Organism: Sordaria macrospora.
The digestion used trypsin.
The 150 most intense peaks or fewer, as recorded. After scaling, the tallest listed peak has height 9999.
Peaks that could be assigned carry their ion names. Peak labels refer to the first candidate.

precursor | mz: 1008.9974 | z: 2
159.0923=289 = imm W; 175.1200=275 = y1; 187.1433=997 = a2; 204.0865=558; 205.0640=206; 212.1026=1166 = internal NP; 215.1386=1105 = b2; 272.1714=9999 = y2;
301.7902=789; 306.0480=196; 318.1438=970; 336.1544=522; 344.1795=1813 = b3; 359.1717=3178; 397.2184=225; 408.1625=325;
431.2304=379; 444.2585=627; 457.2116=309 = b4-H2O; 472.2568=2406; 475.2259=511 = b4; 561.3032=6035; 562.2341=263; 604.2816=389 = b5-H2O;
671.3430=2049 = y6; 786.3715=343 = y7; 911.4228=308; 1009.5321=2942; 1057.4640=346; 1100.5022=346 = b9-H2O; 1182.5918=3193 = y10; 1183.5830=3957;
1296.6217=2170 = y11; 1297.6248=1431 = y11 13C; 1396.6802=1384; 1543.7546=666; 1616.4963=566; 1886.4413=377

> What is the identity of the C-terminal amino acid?
R, that is, arginine.

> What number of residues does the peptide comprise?
Number of residues: 17.

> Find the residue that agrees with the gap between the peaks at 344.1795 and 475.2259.
The difference is 131.0464, which corresponds to methionine (M), residue mass 131.0405.

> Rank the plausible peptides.
TLEMFVNPWIDGLNDPR
Match probability: 99%
Close rivals: none found